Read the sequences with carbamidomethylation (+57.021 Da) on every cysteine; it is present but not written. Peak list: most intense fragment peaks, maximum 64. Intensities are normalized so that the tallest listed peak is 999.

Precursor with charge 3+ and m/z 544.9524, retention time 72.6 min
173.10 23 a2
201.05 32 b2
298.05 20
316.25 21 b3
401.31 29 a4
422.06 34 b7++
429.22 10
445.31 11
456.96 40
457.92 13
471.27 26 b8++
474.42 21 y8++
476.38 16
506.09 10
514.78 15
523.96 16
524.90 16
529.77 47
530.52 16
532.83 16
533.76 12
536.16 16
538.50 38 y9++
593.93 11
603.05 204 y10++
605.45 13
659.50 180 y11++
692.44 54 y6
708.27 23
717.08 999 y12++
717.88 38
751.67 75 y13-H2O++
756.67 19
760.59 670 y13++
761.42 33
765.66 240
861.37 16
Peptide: LSDIEQRVSESIEK [0.99]
Molecular formula: C68H117N19O27
Calculated mass: 1631.8366 Da
Matched intensity: 78%
Backbone bonds with an ion: 8 of 13
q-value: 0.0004
From protein: Acetoin:2,6-dichlorophenolindophenol oxidoreductase subunit alpha (acoA, O31404)
Protein positions: 291-304
Protein's organism: Bacillus subtilis
Residues the ladder does not order: S9-K14

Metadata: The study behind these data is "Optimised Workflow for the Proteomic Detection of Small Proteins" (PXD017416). Taxon: Bacillus subtilis subsp. subtilis str. 168. The sample: strain: 168 trp+; material: cells; extract: Lys-C digest; method: LTQ Orbitrap Elite, CID. Spectra were acquired by CID fragmentation. Fragment tolerance: 0.5 m/z.